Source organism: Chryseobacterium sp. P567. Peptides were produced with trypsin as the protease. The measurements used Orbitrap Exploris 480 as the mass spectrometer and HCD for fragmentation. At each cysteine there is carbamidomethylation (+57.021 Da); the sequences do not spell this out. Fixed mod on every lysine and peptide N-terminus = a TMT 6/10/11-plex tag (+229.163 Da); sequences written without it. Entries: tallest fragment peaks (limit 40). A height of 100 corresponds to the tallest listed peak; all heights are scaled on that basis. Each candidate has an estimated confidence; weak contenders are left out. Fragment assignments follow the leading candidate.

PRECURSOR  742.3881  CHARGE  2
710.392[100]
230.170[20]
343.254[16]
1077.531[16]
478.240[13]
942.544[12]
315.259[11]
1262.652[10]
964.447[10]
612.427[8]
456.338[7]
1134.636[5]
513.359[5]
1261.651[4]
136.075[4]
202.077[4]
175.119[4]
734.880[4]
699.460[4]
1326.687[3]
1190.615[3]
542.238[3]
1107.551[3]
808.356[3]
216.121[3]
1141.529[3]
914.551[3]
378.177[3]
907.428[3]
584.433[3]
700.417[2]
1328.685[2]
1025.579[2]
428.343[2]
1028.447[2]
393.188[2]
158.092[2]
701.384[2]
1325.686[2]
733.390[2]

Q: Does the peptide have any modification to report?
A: Yes - oxidation on M8.

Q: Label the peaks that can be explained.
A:
136.075,imm Y
158.092,y1-NH3
175.119,y1
230.170,cleaved tag
315.259,a1
343.254,b1
378.177,y3-NH3
428.343,a2
456.338,b2
478.240,y4-CH4SO
513.359,b3
542.238,y4
584.433,a4
612.427,b4
699.460,b5
710.392,prec-CH4SO^2
733.390,prec-H2O^2
808.356,y7-CH4SO
907.428,y8-CH4SO
914.551,a7
942.544,b7
964.447,y9-CH4SO
1025.579,b8-CH4SO
1028.447,y9
1077.531,y10-CH4SO
1141.529,y10

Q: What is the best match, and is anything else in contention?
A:
* IIGVSQDM[Oxidation]YGR (fairly high, 90%)

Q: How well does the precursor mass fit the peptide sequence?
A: The error is -5.9 ppm relative to the theoretical m/z of 742.3925.

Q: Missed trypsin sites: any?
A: No missed cleavages.